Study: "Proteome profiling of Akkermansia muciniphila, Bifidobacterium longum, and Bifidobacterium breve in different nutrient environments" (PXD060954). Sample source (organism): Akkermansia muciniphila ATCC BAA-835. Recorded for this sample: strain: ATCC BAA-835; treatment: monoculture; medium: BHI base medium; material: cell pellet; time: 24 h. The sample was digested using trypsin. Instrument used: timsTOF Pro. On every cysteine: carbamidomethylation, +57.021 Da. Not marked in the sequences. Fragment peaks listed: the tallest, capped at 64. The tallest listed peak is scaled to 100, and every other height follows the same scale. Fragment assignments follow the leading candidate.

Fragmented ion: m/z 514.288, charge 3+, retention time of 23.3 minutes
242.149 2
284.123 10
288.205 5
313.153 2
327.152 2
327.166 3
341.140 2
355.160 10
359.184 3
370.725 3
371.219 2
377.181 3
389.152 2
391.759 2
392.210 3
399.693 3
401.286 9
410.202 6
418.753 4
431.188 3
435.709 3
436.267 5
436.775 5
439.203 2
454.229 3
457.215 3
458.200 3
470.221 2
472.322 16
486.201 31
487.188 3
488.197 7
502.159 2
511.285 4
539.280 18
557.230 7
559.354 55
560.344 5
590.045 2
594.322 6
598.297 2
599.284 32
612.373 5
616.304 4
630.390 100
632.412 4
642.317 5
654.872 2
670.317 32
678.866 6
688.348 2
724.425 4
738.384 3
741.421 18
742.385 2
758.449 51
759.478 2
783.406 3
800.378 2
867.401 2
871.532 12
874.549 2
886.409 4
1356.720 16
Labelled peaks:
y2 288.205
y3 401.286
y4 472.322
y5 559.354
y6 630.390
y7 758.449
y8 871.532
y8 2+ 436.267
y13 1356.720
y13 2+ 678.866
b6 539.280
b7 670.317
b8 783.406
y7-NH3 741.421
y7-H2O 2+ 370.725
a6 511.285
int LQ 242.149
int PAD 284.123
int APAD 355.160
int PADAM 486.201
int PADAML 599.284
Likeliest peptide: IAPADAMLQASAILR
Estimated confidence: near certain, 99%
Could also be: none
Mods: none | Calculated monoisotopic mass: 1539.8443 Da | Bonds covered: 9 of 14 | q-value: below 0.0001 | Source protein: DNA-directed RNA polymerase subunit alpha (rpoA, B2UL53) | Position in protein: 221-235 | Taxon: Akkermansia muciniphila | Precursor neutral mass: 1539.842 Da